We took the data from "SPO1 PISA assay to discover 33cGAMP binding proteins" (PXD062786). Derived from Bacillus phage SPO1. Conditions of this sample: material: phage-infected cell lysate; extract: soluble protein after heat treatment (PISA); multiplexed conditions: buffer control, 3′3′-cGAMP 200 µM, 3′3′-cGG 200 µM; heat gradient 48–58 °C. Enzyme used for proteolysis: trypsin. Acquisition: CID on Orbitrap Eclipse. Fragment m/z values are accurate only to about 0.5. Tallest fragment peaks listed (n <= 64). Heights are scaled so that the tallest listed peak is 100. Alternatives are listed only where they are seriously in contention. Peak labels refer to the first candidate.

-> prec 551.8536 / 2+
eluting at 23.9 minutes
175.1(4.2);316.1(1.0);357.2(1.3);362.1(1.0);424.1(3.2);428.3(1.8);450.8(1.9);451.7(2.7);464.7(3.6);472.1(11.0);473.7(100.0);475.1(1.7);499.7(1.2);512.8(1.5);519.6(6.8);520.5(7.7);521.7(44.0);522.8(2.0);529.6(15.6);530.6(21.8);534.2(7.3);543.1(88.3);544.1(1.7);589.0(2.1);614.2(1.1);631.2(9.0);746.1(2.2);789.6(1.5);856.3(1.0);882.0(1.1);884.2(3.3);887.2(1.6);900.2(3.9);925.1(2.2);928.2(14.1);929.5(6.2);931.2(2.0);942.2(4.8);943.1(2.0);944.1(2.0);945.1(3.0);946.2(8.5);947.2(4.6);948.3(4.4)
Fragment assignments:
175.1: y1
472.1: y4
631.2: b3
928.2: b6
543.1: prec-H2O^2
ID: [+304.2071]-GIRPTVR, probability 70%
Measured neutral mass: 1101.693 Da